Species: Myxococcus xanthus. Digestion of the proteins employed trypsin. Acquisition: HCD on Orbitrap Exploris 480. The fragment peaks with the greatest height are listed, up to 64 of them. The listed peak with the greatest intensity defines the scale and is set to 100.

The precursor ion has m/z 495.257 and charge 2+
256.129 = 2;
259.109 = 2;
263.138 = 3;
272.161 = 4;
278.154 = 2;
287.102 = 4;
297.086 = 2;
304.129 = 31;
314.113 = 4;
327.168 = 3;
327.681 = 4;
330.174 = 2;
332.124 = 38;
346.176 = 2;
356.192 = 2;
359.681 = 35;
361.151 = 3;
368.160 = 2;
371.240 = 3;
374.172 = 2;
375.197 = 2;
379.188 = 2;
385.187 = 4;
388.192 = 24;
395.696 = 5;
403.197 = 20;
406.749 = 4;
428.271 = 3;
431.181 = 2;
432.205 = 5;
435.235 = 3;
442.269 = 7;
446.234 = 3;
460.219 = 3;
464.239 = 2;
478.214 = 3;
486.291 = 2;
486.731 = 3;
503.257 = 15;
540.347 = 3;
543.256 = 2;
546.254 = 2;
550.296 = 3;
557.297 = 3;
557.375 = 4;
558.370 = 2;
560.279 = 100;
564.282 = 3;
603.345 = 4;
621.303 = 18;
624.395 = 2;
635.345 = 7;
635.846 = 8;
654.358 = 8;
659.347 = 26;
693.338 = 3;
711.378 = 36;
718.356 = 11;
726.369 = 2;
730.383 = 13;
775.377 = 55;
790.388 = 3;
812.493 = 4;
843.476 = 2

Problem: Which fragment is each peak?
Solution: y3 +M(ox)LR = 435.235 | y4 +E = 564.282 | y5 +G = 621.303 | y6 +P = 718.356 | y6++ = 359.681 | y7 +G = 775.377 | y7++ = 388.192 | b3 +TLG = 272.161 | y3-CH4SO = 371.240 | y6-CH4SO = 654.358 | y6-CH4SO++ = 327.681 | y7-CH4SO = 711.378 | y7-CH4SO++ = 356.192 | y7-H2O++ = 379.188

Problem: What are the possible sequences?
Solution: TLGPGEM(ox)LR - almost certain, 99%

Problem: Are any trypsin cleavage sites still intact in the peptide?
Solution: It has none.

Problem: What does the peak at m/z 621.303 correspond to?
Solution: The ion observed at m/z 621.303 is y5. It represents the last 5 residues (GEMLR), charge 1+.

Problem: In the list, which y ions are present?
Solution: y3, y4, y5, y6 and y7.

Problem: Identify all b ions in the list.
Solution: b3.